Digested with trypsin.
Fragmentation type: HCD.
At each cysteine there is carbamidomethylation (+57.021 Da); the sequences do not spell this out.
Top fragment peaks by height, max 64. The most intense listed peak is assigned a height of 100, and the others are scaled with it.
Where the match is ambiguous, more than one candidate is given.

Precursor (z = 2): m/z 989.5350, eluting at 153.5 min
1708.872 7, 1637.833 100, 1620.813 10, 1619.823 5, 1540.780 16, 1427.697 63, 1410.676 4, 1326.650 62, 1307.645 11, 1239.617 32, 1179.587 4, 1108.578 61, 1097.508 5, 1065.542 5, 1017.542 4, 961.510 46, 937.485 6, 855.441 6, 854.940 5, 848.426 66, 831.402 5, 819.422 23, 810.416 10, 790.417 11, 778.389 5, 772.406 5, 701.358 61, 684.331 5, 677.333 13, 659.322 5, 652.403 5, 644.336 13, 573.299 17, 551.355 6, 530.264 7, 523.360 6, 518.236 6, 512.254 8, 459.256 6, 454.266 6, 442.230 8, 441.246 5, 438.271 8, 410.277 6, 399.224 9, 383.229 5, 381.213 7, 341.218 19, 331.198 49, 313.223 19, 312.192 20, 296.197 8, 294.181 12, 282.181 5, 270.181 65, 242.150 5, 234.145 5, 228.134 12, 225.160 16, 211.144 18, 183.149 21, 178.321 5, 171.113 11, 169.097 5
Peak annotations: 1637.833 (y15); 848.426 (y8); 270.181 (b3); 1427.697 (y13); 1326.650 (y12); 1108.578 (y10); 701.358 (y7); 331.198 (y3); 961.510 (y9); 1239.617 (y11); 819.422 (y15^2); 183.149 (int(PL-CO)); 312.192 (int(PLT)); 341.218 (b4); 313.223 (a4); 211.144 (int(PL)); 573.299 (y5); 1540.780 (y14); 677.333 (int(PLTSMF)); 644.336 (y6); 294.181 (int(PLT-H2O)); 228.134 (int(GVA)); 171.113 (b2); 810.416 (y15-H2O^2); 1620.813 (y15-NH3); 399.224 (int(PLTS)); 438.271 (b5); 442.230 (y4-NH3); 1708.872 (y16); 530.264 (int(PLTSM)); 551.355 (b6); 523.360 (a6); 410.277 (a5); 855.441 (y16^2 13C); 459.256 (y4); 831.402 (y8-NH3); 441.246 (y4-H2O); 1619.823 (y15-H2O); 684.331 (y7-NH3); 282.181 (int(APL)); 169.097 (int(AP)); 383.229 (int(APLT)); 854.940 (y16^2); 652.403 (b7); 234.145 (y2); 1017.542 (b10); 1410.676 (y13-NH3)
Match: LGVAPLTSMFLFGANQPSK
Probability correct: 90%
Monoisotopic mass: 1977.0394 Da | Mass error: +8.1 ppm | Intensity explained: 89% | Bond coverage: 16 of 18 | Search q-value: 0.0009 | Observed mass: 1977.055 Da